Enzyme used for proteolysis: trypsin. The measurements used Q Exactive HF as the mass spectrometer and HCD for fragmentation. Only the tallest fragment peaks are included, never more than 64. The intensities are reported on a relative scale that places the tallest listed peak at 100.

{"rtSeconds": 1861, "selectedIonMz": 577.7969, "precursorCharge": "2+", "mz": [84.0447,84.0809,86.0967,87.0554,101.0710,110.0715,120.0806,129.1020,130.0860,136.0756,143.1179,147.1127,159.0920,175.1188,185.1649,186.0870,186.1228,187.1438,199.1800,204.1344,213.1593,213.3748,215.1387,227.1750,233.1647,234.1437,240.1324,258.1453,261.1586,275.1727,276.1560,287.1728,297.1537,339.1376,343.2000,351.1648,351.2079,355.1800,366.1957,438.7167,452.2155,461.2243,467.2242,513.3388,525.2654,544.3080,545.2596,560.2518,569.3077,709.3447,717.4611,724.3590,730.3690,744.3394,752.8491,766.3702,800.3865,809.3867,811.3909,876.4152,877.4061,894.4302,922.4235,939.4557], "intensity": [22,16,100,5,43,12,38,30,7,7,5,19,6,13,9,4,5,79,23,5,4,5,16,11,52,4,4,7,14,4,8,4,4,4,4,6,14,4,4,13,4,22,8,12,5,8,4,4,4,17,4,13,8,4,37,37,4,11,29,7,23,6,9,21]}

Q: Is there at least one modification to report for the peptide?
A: No, there is none to report.

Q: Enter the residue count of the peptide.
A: Residue count: 10.

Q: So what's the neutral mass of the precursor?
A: 1153.579 Da. Working: subtract the proton mass 1.00728 from the m/z, then multiply by 2.

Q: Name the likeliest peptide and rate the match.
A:
1. LFQGPSSYQK: high

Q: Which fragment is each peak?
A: 86.0967 [imm L/I], 233.1647 [a2], 101.0710 [imm Q], 120.0806 [imm F], 766.3702 [y7], 129.1020 [y1-H2O], 877.4061 [y8-NH3], 84.0447 [imm Q-NH3], 147.1127 [y1], 709.3447 [y6], 84.0809 [imm K-NH3], 261.1586 [b2], 438.7167 [y8-H2O²⁺], 258.1453 [y2-NH3], 136.0756 [imm Y], 130.0860 [y1-NH3], 876.4152 [y8-H2O], 894.4302 [y8], 525.2654 [y4], 275.1727 [y2], 355.1800 [y6²⁺]

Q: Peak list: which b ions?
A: b2.

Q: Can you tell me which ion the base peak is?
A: The signal at m/z 86.0967 is annotated imm L/I: the immonium ion of leucine or isoleucine.

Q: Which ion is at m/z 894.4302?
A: m/z 894.4302 is y8: the last 8 residues (QGPSSYQK), charge 1+.